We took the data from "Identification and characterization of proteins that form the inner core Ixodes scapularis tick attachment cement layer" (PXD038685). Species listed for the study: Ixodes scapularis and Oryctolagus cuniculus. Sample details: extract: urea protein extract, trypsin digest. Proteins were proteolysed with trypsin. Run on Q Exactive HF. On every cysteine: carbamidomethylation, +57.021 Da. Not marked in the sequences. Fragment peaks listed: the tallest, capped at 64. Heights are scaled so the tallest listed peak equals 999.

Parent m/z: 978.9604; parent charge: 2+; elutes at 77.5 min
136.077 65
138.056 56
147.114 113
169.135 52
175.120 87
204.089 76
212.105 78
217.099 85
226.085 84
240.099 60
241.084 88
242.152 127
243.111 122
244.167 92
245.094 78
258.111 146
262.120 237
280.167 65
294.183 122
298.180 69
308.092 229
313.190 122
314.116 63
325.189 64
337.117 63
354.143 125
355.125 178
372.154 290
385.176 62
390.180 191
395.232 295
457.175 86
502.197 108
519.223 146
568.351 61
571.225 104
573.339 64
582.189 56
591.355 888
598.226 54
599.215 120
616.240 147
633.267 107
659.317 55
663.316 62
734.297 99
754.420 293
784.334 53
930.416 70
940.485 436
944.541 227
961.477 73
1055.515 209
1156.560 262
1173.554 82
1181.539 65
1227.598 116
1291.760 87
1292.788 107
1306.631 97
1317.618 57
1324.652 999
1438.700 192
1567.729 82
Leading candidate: FNQENPATDGEYPVTFK
Match confidence: 99%
Modifications: none | Monoisotopic mass: 1955.8901 Da | Error: +8.2 ppm | Share of listed intensity explained: 68% | Bond coverage: 13 of 16 | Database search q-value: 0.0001 | Observed mass: 1955.906 Da | Residues the ladder does not order: F1-N2, G10-E11, P13-V14
Fragment assignments: 147.114 y1, 294.183 y2, 395.232 y3, 591.355 y5, 754.420 y6, 940.485 y8, 1055.515 y9, 1156.560 y10, 1227.598 y11, 1324.652 y12, 1438.700 y13, 1567.729 y14, 262.120 b2, 390.180 b3, 519.223 b4, 633.267 b5, 573.339 y5-18, 1306.631 y12-18, 245.094 b2-17, 502.197 b4-17, 616.240 b5-17, 784.334 b7-17, 212.105 int NP, 240.099 int QE-18, 243.111 int NQ, 258.111 int QE, 280.167 int PVT-18, 298.180 int PVT, 354.143 int NQE-18, 372.154 int NQE, 385.176 int PATD, 136.077 Imm-Y